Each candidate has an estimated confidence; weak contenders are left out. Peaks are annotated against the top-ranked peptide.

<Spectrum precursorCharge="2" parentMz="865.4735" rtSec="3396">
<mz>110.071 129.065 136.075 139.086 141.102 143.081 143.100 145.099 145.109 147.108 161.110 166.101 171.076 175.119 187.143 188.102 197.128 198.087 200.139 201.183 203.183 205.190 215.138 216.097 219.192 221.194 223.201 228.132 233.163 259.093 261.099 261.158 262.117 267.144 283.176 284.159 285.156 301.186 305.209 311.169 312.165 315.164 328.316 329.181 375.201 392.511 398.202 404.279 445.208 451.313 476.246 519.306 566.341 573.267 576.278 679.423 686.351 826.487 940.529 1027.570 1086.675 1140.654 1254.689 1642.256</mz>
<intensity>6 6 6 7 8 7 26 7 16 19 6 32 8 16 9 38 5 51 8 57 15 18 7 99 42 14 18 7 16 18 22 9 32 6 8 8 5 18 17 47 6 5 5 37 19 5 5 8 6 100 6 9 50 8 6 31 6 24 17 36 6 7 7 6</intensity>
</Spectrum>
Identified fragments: [(451.313, "y1"), (216.097, "b2"), (198.087, "b2-18"), (566.341, "y2"), (311.169, "b3-18"), (188.102, "a2"), (329.181, "b3"), (1027.570, "y6"), (262.117, "internal-FN"), (679.423, "y3"), (826.487, "y4"), (375.201, "internal-LFN"), (301.186, "a3"), (305.209, "tag ion"), (940.529, "y5"), (233.163, "internal-LF-28"), (187.143, "internal-TL-28"), (261.158, "internal-LF"), (573.267, "b5-17"), (200.139, "internal-NL-28"), (215.138, "internal-TL"), (1254.689, "y8"), (1140.654, "y7"), (228.132, "internal-NL"), (476.246, "b4"), (686.351, "b6-17"), (197.128, "internal-TL-18"), (315.164, "internal-NLS")]
Candidate sequences:
* NTLFNLSNFLDK[iTRAQ8plex] [0.99]
Modifications: an iTRAQ 8-plex tag on K12
Elemental formula: C72[13C]7H124N19[15N]O23
Matched intensity: 61%
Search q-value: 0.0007

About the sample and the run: The proteins were cleaved with trypsin. Instrument used: Q Exactive.